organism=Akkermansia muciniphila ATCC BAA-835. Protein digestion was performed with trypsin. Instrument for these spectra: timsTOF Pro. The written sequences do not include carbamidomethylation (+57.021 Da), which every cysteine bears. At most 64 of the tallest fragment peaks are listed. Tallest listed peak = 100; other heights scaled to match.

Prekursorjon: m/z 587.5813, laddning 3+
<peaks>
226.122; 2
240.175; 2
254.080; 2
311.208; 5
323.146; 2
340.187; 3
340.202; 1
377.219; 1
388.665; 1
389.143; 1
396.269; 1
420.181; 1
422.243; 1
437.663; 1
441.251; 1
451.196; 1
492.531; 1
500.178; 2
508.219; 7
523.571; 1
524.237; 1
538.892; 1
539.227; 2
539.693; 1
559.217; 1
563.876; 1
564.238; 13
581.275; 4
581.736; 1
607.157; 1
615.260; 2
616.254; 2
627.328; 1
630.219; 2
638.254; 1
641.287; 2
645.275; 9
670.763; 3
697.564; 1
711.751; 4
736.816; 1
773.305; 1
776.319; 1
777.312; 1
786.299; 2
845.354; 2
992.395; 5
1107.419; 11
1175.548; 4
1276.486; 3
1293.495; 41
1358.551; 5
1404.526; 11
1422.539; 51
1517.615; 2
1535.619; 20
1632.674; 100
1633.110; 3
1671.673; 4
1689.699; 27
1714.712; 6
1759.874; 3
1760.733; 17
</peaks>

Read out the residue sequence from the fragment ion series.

Neutral mass 1759.722 Da (precursor m/z 587.5813, 3+).

From a start of water plus a proton (19.018), the y ions read from the C-terminal end:
y? 451.196: +432.178 = a gap that this step does not resolve
y? 508.219: +57.023 = G
y? 645.275: +137.056 = H
y? 776.319: +131.044 = M
y? 992.395: +216.076 = a gap, perhaps D + T, or E + S
y? 1107.419: +115.024 = D
y? 1293.495: +186.076 = W
y? 1422.539: +129.044 = E
y? 1535.619: +113.080 = L/I
y? 1632.674: +97.055 = P
y? 1689.699: +57.025 = G
Last y ion to whole peptide (MH+): 71.03 = A

These singly charged ions give only part of the sequence: AGPLEWD[gap 216.076]MHG[gap 432.178]. Any L could be I.

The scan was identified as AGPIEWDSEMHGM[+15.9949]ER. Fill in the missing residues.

216.076 Da is SE, whose residues add up to 216.075.
432.178 Da is M[+15.9949]ER, whose residues add up to 432.179.
Whole peptide: calculated 1759.729 Da, measured 1759.722.

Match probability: 0.99
What each peak is: 451.196 = y3 | 508.219 = y4 | 645.275 = y5 | 323.146 = y5 2+ | 776.319 = y6 | 388.665 = y6 2+ | 992.395 = y8 | 1107.419 = y9 | 1293.495 = y10 | 1422.539 = y11 | 1535.619 = y12 | 1632.674 = y13 | 1689.699 = y14 | 845.354 = y14 2+ | 226.122 = b3 | 581.275 = y5-CH4SO | 1276.486 = y10-NH3 | 638.254 = y10-H2O 2+ | 1358.551 = y11-CH4SO | 1404.526 = y11-H2O | 1517.615 = y12-H2O | 1671.673 = y14-H2O | 1760.733 = p | 340.187 = int(PIE) | 389.143 = int(WDS)